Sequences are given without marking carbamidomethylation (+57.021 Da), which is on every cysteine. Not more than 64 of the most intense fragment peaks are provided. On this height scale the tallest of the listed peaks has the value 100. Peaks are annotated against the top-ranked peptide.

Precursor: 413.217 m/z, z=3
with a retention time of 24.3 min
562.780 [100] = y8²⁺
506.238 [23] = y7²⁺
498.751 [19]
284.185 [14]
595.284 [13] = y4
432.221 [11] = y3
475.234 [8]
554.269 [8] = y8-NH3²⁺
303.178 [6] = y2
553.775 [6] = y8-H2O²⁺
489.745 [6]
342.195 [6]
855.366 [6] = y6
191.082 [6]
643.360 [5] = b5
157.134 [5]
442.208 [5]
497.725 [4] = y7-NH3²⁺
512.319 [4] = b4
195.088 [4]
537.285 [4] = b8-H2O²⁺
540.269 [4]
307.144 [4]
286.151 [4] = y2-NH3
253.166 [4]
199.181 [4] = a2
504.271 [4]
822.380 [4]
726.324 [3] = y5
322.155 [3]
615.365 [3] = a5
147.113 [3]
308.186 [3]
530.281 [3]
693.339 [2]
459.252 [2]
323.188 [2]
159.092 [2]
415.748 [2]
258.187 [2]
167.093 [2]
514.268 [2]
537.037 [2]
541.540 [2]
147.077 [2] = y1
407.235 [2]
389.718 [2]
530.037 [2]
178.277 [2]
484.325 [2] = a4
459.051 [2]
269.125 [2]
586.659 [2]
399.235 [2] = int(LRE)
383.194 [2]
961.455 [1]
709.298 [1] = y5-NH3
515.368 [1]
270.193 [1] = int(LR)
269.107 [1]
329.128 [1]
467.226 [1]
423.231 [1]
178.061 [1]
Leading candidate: ILREMYERQ
Probability correct: 0.99
Mods: none; Bonds covered: 8 of 8; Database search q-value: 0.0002; Protein match: Protein lin-37 homolog (LIN37, Q96GY3); Location: 238-246; Organism: Homo sapiens; Observed mass: 1236.629 Da

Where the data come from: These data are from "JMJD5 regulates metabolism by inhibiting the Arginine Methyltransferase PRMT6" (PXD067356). Species in the dataset: Homo sapiens and Mus musculus. Sample conditions: genotype: JMJD5 catalytically dead mutant. Cleavage enzyme: trypsin. MS instrument: Orbitrap Fusion Lumos | fragmentation: HCD.